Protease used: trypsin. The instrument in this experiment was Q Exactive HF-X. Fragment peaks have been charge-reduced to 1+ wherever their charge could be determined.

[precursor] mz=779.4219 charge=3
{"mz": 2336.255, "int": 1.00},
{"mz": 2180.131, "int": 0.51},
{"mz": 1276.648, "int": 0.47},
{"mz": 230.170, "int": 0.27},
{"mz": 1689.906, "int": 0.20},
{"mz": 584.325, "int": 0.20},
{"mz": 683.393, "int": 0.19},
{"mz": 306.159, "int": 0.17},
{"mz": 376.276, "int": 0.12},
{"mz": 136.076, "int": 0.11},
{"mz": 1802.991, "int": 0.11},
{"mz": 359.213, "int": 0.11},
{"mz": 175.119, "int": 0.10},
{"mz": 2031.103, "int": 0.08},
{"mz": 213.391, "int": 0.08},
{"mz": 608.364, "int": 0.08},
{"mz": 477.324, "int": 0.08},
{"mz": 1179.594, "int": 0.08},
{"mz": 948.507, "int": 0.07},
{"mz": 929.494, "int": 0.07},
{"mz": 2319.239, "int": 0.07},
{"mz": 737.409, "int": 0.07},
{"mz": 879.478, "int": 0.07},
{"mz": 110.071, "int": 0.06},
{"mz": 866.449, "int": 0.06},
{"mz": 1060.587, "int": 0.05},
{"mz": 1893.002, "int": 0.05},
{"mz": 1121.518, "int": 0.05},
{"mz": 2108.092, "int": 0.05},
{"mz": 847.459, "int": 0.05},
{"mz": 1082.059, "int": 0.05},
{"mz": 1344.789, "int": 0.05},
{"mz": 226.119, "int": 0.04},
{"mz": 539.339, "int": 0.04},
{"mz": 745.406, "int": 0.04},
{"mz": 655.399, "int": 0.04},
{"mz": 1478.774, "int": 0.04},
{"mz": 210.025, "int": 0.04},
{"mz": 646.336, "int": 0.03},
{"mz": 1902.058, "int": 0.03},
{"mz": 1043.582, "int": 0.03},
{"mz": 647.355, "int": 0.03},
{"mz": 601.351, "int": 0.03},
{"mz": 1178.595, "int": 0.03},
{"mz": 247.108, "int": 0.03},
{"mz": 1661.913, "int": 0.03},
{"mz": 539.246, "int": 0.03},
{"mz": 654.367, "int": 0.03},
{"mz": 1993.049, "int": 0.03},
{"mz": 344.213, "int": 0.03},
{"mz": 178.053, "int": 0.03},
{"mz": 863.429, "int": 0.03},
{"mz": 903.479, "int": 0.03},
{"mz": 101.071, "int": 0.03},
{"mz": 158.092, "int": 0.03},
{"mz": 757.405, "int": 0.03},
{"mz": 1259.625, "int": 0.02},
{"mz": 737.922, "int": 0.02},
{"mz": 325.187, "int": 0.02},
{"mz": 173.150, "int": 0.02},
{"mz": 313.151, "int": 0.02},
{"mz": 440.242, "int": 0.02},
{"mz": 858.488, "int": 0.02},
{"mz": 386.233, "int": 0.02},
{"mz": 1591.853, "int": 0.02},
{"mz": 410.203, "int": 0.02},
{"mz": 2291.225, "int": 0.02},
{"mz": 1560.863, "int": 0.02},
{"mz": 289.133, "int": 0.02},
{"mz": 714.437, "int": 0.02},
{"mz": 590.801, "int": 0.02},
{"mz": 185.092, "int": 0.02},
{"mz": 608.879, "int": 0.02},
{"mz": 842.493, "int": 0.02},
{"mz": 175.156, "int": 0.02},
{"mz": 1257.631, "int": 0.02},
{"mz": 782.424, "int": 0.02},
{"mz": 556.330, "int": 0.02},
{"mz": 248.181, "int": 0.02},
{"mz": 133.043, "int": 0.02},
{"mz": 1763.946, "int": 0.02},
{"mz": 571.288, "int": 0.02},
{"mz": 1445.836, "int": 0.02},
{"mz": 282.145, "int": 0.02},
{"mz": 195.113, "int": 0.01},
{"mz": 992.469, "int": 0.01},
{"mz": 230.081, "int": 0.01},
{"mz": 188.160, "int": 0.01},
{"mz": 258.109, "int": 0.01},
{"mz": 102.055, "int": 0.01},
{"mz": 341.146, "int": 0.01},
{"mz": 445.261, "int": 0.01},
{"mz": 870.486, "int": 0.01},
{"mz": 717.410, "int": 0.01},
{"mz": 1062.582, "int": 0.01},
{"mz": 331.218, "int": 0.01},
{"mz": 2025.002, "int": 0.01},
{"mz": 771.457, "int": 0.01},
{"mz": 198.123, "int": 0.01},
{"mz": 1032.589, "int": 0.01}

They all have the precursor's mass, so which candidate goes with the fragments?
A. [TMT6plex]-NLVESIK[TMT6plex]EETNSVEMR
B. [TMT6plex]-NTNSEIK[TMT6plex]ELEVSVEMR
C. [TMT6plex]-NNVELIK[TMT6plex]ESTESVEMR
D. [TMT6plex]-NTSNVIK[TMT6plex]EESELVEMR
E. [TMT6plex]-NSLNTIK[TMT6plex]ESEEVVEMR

Answer: D, [TMT6plex]-NTSNVIK[TMT6plex]EESELVEMR.

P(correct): 99%
Identified fragments: [(102.055, "imm E"), (158.092, "y1-NH3"), (175.119, "y1"), (230.170, "tag ion"), (289.133, "y2-NH3"), (306.159, "y2"), (344.213, "b1"), (445.261, "b2"), (646.336, "b4"), (647.355, "y5"), (717.410, "a5"), (745.406, "b5"), (858.488, "b6"), (863.429, "y7"), (992.469, "y8"), (1121.518, "y9"), (1344.789, "b8"), (1478.774, "y10"), (1560.863, "b10"), (1591.853, "y11"), (1661.913, "a11"), (1689.906, "b11"), (1802.991, "b12"), (1902.058, "b13"), (1993.049, "y15"), (2031.103, "b14"), (2336.255, "precursor")]